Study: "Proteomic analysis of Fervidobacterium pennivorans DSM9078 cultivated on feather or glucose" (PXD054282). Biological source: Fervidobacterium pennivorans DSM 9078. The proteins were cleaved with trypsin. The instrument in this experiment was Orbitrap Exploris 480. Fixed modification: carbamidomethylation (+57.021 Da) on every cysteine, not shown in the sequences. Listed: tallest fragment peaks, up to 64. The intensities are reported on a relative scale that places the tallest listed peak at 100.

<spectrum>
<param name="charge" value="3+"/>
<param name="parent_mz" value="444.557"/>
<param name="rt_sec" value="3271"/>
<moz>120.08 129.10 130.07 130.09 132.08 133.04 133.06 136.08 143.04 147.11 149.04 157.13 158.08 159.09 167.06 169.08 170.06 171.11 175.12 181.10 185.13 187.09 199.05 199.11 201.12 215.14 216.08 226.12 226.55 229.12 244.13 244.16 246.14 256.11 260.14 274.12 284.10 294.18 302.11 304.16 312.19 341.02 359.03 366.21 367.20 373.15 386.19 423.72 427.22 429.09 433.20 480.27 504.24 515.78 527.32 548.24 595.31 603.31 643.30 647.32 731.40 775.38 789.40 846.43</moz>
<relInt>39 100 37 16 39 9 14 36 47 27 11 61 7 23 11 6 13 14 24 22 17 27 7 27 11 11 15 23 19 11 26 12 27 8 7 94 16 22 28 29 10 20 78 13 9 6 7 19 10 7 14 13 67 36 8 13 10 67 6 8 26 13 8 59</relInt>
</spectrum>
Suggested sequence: DWAIDKVAEER
Assignment confidence: secure
Alternative assignments: none close
Formula: C58H90N16O20 | Intensity explained: 35% | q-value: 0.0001 | Protein match: Lysophospholipase (Ferpe_0057, H9U9M6) | Protein positions: 250-260 | Taxon: Fervidobacterium pennivorans | Stretches of unproven order: D1-W2
Peak labels: 159.09 -> immonium W, 175.12 -> y1, 274.12 -> a2, 284.10 -> b2-H2O, 302.11 -> b2, 304.16 -> y2, 366.21 -> y6²⁺, 373.15 -> b3, 423.72 -> y7²⁺, 433.20 -> y3, 480.27 -> y8²⁺, 504.24 -> y4, 515.78 -> y9²⁺, 603.31 -> y5, 731.40 -> y6, 846.43 -> y7